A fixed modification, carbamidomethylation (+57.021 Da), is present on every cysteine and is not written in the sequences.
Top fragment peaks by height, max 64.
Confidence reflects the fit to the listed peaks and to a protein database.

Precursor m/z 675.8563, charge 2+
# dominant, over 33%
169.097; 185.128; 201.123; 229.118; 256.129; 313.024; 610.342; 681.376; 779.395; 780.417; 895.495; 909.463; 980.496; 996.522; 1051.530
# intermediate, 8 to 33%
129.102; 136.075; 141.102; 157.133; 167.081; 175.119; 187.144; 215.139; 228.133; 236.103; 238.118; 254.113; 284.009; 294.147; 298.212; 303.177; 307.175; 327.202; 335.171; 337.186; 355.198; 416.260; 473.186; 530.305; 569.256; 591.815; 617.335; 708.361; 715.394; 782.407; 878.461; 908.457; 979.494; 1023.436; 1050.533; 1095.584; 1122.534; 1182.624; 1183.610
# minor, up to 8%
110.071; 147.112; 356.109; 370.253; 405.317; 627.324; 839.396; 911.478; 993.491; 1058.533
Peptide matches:
1. PASVTDVAGHLQR - 99%
Formula: C57H95N19O19; Monoisotopic mass: 1349.7052 Da; Precursor mass error: -5.3 ppm; Matched intensity: 35%; Cleavages seen: 9 of 12; Organism: Homo sapiens
Assigned peaks: 110.071: H immonium; 141.102: a2; 169.097: b2; 175.119: y1; 228.133: a3; 238.118: b3-H2O; 256.129: b3; 303.177: y2; 327.202: a4; 337.186: b4-H2O; 355.198: b4; 416.260: y3; 591.815: y11++; 610.342: y5; 627.324: y12++; 681.376: y6; 979.494: y9-NH3; 996.522: y9; 1095.584: y10; 1182.624: y11

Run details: The sample was prepared from Homo sapiens. The fragments were produced by HCD.